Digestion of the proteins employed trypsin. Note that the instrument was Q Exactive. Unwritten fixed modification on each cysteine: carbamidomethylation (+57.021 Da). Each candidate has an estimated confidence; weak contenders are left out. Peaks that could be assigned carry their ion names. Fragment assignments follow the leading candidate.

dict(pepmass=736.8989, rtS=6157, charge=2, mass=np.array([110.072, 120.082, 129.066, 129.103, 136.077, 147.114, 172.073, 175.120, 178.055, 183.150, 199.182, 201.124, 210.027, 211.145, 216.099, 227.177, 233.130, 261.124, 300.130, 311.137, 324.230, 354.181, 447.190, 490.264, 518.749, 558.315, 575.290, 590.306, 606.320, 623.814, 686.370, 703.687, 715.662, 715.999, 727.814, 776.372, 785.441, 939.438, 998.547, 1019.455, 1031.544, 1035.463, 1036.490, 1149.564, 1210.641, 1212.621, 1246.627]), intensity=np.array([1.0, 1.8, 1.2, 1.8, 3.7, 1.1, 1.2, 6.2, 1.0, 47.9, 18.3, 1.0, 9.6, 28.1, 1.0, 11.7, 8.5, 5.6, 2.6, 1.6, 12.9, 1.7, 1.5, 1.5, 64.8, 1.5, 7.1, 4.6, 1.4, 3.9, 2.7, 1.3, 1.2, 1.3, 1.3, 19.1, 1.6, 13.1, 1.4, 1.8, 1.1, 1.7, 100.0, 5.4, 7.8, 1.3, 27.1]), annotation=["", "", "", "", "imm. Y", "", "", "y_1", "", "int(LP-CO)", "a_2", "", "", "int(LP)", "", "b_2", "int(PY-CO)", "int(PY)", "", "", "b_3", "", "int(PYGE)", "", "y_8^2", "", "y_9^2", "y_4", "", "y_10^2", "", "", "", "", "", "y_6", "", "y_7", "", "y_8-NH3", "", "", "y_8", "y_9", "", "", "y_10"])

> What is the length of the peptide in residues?
It has 12 residues.

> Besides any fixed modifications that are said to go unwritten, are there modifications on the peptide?
No modification to report.

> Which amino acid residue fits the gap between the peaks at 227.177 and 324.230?
The gap comes to 97.053. The residue that fits is proline (P), residue mass 97.053.

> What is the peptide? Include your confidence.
{"LLPLPYGETWQR": 0.99}

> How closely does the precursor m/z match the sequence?
The error is +0.6 ppm, given a calculated m/z of 736.8985.

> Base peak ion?
At m/z 1036.490: y_8, corresponding to the last 8 residues (PYGETWQR), charge 1+.

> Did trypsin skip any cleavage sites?
There are none.

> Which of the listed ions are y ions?
y1, y4, y6, y7, y8, y9 and y10.